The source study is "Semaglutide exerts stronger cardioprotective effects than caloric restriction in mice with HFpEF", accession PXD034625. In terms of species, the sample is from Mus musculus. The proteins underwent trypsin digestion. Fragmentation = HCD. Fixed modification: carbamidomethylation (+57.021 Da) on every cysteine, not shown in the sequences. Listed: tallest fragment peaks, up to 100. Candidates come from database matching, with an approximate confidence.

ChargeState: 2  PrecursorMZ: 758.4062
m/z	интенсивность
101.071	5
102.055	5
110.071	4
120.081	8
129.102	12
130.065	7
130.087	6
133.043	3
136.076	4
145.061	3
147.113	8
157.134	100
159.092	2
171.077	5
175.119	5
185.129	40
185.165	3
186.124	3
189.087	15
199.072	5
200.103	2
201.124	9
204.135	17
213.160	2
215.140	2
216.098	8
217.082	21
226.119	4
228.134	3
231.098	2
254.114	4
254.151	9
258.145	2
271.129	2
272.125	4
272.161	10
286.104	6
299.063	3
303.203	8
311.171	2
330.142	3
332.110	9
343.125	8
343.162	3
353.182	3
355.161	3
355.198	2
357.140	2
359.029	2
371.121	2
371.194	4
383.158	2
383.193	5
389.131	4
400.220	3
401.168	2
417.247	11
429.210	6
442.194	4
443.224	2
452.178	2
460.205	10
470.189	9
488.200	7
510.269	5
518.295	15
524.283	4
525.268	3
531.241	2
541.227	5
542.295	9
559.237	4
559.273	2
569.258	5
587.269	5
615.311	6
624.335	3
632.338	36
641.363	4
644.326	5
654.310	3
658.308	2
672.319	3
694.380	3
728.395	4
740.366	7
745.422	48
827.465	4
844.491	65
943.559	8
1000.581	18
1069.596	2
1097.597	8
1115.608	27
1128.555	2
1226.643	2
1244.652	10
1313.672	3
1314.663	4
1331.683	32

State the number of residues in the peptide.
Number of residues: 15.

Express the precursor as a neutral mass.
Result 1514.798 Da; calc: (m/z − 1.00728) × 2.

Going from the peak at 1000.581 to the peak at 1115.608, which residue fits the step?
They sit 115.027 apart, and that matches serine (S) with formylation (residue mass 115.027).

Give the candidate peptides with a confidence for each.
AISES[Formyl]GVVINTNVGK (prob. 90%)

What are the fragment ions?
- 147.113: y1 +K
- 204.135: y2 +G
- 303.203: y3 +V
- 417.247: y4 +N
- 518.295: y5 +T
- 632.338: y6 +N
- 745.422: y7 +I
- 844.491: y8 +V
- 943.559: y9 +V
- 1000.581: y10 +G
- 1115.608: y11 +S[Formyl]
- 1244.652: y12 +E
- 1331.683: y13 +S
- 185.129: b2 +AI
- 272.161: b3 +S
- 672.319: b7
- 129.102: y1-H2O
- 130.087: y1-NH3
- 186.124: y2-H2O
- 400.220: y4-NH3
- 615.311: y6-NH3
- 728.395: y7-NH3
- 827.465: y8-NH3
- 1097.597: y11-H2O
- 1226.643: y12-H2O
- 1313.672: y13-H2O
- 1314.663: y13-NH3
- 254.151: b3-H2O
- 383.193: b4-H2O
- 654.310: b7-H2O
- 157.134: a2
- 644.326: a7
- 185.165: int(VI-CO)
- 189.087: int(SE-CO)
- 199.072: int(SE-H2O)
- 201.124: int(IS)
- 213.160: int(VI)
- 216.098: int(NT)
- 217.082: int(SE)
- 228.134: int(IN)
- 254.114: int(S[Formyl]GV-H2O)
- 272.125: int(S[Formyl]GV)
- 330.142: int(NTN)
- 332.110: int(SES[Formyl])
- 371.194: int(S[Formyl]GVV)
- 389.131: int(SES[Formyl]G)
- 401.168: int(ES[Formyl]GV)
- 429.210: int(NTNV)
- 443.224: int(INTN)
- 102.055: imm(E)

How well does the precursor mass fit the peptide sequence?
Theoretical m/z = 758.4043, thus error = +2.5 ppm.

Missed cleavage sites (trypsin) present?
The peptide contains none.